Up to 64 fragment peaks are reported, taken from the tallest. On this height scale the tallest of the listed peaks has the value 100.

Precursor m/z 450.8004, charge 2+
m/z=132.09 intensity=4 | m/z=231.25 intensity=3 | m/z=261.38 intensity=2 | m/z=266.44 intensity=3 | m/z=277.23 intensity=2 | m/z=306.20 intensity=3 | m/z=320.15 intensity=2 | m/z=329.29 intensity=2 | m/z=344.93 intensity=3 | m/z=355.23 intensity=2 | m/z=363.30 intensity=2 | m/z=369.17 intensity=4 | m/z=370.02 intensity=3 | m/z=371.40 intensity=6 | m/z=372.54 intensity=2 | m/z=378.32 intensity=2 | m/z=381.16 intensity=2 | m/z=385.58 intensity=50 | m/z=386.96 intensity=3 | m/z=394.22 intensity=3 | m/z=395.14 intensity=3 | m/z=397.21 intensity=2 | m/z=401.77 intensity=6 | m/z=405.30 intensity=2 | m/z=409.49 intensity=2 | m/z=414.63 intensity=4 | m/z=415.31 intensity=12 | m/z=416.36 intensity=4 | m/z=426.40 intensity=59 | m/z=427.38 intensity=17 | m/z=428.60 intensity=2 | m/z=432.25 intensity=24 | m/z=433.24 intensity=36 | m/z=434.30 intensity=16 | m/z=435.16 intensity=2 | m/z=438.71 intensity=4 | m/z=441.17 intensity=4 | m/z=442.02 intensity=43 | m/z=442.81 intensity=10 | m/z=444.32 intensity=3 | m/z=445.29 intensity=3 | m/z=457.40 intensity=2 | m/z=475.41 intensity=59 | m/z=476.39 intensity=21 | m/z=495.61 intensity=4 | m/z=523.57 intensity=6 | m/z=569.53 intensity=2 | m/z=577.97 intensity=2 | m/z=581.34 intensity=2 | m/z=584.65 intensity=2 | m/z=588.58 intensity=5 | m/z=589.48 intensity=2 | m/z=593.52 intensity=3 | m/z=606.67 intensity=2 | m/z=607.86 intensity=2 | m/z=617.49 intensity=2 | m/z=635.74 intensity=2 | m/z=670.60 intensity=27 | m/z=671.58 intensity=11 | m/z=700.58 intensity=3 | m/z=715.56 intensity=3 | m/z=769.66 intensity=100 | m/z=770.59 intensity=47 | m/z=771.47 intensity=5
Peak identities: y2 231.25, y3 378.32, b7(2+) 385.58, b4-NH3 409.49, b4 426.40, b4 13C 427.38, prec-H2O(2+) 442.02, y4-H2O 457.40, y4 475.41, y4 13C 476.39, b5 523.57, y5 588.58, y5 13C 589.48, b6 670.60, b6 13C 671.58, b7 769.66, b7 13C 770.59
Ranked matches:
#1 KALIPFVL | firm
PTMs: none; Formula: C46H77N9O9; Theoretical neutral mass: 899.5844 Da; Error: +2.0 ppm; Matched intensity: 68%; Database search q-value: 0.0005

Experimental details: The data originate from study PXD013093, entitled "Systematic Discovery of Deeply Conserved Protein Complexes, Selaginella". Sample source (organism): Selaginella moellendorffii. The peptides come from proteins digested with trypsin. Analysis was carried out on Orbitrap Fusion Lumos. Fragments were measured at unit resolution, so match them within 0.5 m/z.